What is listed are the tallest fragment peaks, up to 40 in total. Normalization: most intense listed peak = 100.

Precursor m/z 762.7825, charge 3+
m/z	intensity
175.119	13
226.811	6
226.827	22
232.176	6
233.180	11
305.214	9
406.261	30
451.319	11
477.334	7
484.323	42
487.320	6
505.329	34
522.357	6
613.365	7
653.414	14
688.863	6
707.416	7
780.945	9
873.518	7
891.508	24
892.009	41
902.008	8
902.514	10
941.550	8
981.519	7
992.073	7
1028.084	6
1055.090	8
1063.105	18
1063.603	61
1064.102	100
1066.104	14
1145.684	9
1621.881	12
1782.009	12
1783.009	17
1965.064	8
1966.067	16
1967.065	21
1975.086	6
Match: [+304.2071]-TVPTYDK[+304.2071]FIEPVLR
Chance of being right: 99%
Theoretical neutral mass: 2285.3280 Da
Bonds covered: 8 of 13
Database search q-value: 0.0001
Precursor neutral mass: 2285.326 Da
Stretches of unproven order: P3-D6, P11-L13
Fragment matches: y1+ 175.119 | whole tag 305.214 | b1+ 406.261 | a2+ 477.334 | y4+ 484.323 | b2-H2O+ 487.320 | b2+ 505.329 | y5+ 613.365 | y8++ 653.414 | b7++ 707.416 | b8++ 780.945 | y7+ 873.518 | y12++ 891.508 | y12++ iso1 892.009 | b10++ 902.008 | b10++ iso1 902.514 | b6+ 981.519 | y12+ 1782.009 | y12+ iso1 1783.009

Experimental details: Proteins were cut into peptides with trypsin. The experiment used Orbitrap Fusion Lumos as its mass spectrometer.